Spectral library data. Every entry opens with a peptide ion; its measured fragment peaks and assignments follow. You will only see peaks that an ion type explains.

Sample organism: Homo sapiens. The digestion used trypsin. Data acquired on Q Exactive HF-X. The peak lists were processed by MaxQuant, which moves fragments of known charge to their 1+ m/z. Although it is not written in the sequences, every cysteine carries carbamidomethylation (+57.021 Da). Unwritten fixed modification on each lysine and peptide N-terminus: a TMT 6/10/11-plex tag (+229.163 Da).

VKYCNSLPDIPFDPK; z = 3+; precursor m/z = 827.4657
230.171 (71) [cleaved tag] | 326.171 (4) [internal LPD] | 360.156 (8) [internal PFD] | 376.277 (13) [y1] | 473.330 (100) [y2]
588.357 (5) [y3] | 832.479 (10) [y5] | 1095.642 (6) [a5] | 1123.636 (23) [b5] | 1182.674 (30) [a6]
1192.656 (8) [b6-H2O] | 1210.669 (47) [b6] | 1295.759 (19) [a7] | 1305.742 (4) [b7-H2O] | 1323.754 (19) [b7]
1535.833 (28) [b9]
Match probability: 99%

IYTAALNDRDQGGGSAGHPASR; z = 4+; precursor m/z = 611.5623
110.072 (86) [imm. H] | 112.087 (3) [imm. R-NH3] | 136.076 (5) [imm. Y] | 141.103 (3) [internal PA-CO] | 158.093 (4) [y1-NH3]
167.093 (9) [internal GH-CO] | 169.098 (5) [internal PA] | 175.119 (18) [y1] | 195.088 (5) [internal GH] | 215.625 (8) [y4(2+)]
230.171 (24) [cleaved tag] | 245.125 (6) [y2-NH3] | 256.130 (3) [internal PAS] | 262.152 (4) [y2] | 315.260 (9) [a1]
316.162 (3) [y3-NH3] | 333.189 (10) [y3] | 343.255 (15) [b1] | 412.231 (5) [y4-H2O] | 413.216 (10) [y4-NH3]
430.242 (100) [y4] | 506.319 (9) [b2] | 567.302 (8) [y5] | 589.356 (4) [b3-H2O] | 607.367 (8) [b3]
624.322 (9) [y6] | 678.404 (12) [b4] | 695.361 (4) [y7] | 749.442 (12) [b5] | 1091.597 (3) [b8]
1362.726 (8) [b10] | 1581.715 (3) [y16] | 1604.829 (3) [b13] | 1661.850 (11) [b14] | 1694.802 (3) [y17]
1720.886 (13) [a15] | 1730.873 (9) [b15-H2O] | 1748.884 (18) [b15] | 1765.836 (3) [y18] | 1791.926 (11) [a16]
1819.922 (14) [b16] | 1848.946 (9) [a17] | 1859.927 (3) [b17-NH3] | 1876.941 (33) [b17] | 1937.923 (3) [y20]
2100.990 (3) [y21]
Match probability: 99%

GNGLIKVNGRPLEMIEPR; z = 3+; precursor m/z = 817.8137
112.087 (4) [imm. R-NH3] | 158.093 (3) [y1-NH3] | 175.119 (22) [y1] | 230.171 (21) [cleaved tag] | 254.162 (3) [y2-H2O]
255.146 (12) [y2-NH3] | 272.172 (100) [y2] | 284.198 (2) [internal GLI] | 287.195 (3) [b1] | 340.185 (2) [internal PLE]
401.235 (3) [b2] | 458.257 (2) [b3] | 543.347 (2) [a4] | 571.342 (4) [b4] | 590.318 (3) [y10-H2O(2+)]
645.340 (4) [y5] | 684.422 (3) [b5] | 984.520 (8) [y8] | 1041.684 (5) [b6] | 1140.751 (2) [b7]
1254.797 (3) [b8] | 1450.892 (5) [b10-NH3] | 1467.918 (6) [b10] | 1779.106 (3) [a13] | 1790.072 (6) [b13-NH3]
1807.099 (11) [b13] | 1910.146 (5) [a14] | 1921.115 (5) [b14-NH3] | 1938.140 (10) [b14] | 2034.196 (3) [b15-NH3]
2051.223 (9) [b15] | 2152.273 (17) [a16] | 2163.242 (7) [b16-NH3] | 2180.268 (36) [b16] | 2451.434 (94) [precursor]
Match probability: 99%

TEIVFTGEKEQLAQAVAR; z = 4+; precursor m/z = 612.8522
101.071 (8) [imm. Q] | 102.055 (9) [imm. E] | 120.081 (100) [imm. F] | 158.093 (6) [y1-NH3] | 159.077 (4) [internal TG]
175.119 (26) [y1] | 200.104 (9) [internal AQ] | 221.129 (6) [internal FT-CO] | 229.130 (7) [y2-NH3] | 230.171 (69) [cleaved tag]
246.157 (7) [y2] | 249.124 (5) [internal FT] | 271.141 (8) [internal AQA] | 331.219 (8) [b1] | 345.225 (8) [y3]
416.263 (18) [y4] | 432.267 (7) [a2] | 460.262 (80) [b2] | 487.309 (11) [internal EK] | 527.294 (6) [y5-NH3]
544.322 (24) [y5] | 545.352 (15) [a3] | 573.346 (93) [b3] | 615.359 (37) [y6] | 645.379 (6) [internal TGEK]
673.375 (4) [internal GEKE] | 728.445 (18) [y7] | 819.485 (15) [b5] | 839.476 (4) [y8-NH3] | 856.503 (7) [y8]
985.548 (5) [y9] | 1445.845 (6) [b9-H2O] | 1463.855 (6) [b9] | 1528.870 (32) [y12] | 1574.890 (5) [b10-H2O]
1592.902 (10) [b10] | 1629.918 (24) [y13] | 1720.958 (11) [b11] | 1776.986 (16) [y14]
Match probability: 99%